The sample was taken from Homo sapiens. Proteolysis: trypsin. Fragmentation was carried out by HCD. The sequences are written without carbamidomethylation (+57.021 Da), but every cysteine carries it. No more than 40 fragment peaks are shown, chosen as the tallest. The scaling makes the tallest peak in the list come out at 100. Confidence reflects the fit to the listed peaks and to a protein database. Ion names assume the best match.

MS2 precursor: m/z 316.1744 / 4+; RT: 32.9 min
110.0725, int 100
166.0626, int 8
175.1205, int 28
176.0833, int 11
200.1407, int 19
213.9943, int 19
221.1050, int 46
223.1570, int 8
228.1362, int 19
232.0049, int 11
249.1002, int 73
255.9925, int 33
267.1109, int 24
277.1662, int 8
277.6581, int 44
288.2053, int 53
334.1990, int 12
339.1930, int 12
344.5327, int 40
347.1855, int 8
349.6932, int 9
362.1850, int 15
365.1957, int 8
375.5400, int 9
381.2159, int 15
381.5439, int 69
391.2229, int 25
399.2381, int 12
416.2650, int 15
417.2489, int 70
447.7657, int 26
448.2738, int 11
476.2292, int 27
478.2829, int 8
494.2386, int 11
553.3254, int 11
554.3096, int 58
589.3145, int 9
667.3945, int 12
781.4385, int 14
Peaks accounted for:
mz,ion
110.0725,H immonium
175.1205,y(1)
200.1407,int IN-28
228.1362,int IN
249.1002,int EH-18
267.1109,int EH
277.6581,y(4)^2+
288.2053,y(2)
334.1990,y(5)^2+
344.5327,y(8)^3+
365.1957,int HIN
391.2229,y(6)^2+
399.2381,y(3)-18
417.2489,y(3)
447.7657,y(7)^2+
478.2829,int HINI
494.2386,int EHIN
554.3096,y(4)
667.3945,y(5)
781.4385,y(6)
Best match: TEHINIHQ[Deamidated]LR 99%
Calculated mass: 1260.6575 Da; Error: +8.7 ppm; Backbone bonds with an ion: 8 of 9; Protein match: Hematopoietic lineage cell-specific protein (HCLS1, P14317); Taxon: Homo sapiens; Neutral mass: 1260.668 Da; Order taken from the database: T1-E2